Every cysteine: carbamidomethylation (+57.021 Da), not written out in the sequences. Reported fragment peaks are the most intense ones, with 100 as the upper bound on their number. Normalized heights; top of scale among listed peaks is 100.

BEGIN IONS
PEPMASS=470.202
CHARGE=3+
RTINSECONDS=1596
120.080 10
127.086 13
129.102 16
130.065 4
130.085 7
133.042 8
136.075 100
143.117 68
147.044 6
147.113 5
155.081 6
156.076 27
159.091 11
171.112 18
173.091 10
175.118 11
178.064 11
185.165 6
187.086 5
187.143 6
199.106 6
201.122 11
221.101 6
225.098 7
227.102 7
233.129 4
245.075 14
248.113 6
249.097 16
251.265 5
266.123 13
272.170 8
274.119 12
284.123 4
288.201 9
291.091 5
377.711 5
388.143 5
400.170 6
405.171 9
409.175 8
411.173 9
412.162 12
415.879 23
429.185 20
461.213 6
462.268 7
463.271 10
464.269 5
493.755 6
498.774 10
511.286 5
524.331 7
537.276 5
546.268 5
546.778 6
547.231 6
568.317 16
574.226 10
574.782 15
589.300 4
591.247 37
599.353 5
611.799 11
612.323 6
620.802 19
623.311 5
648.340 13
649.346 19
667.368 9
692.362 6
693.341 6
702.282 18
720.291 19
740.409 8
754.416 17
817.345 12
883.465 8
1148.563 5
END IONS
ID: QHYYPEWRDD
Confidence: secure, 99%
Not ruled out: nothing close
PTMs: none
Calculated mass: 1407.5844 Da
Explained intensity: 34%
Backbone bonds with an ion: 6 of 9
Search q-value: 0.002
Protein's organism: Caenorhabditis elegans
Residues the ladder does not order: Q1-H2, R8-D10
Peak labels: 136.08: Y immonium, 159.09: W immonium, 248.11: b2-18, 249.10: b2-17, 266.12: b2, 388.14: y3-17, 400.17: y6-18^2, 405.17: y3, 409.18: y6^2, 411.17: b3-18, 412.16: b3-17, 429.19: b3, 574.23: y4-17, 591.25: y4, 702.28: y5-18, 720.29: y5, 817.35: y6

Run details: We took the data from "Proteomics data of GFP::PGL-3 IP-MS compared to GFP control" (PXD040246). The sample was obtained from Caenorhabditis elegans. Proteolytic enzyme: trypsin. Fragmentation: HCD; instrument: Orbitrap Exploris 480.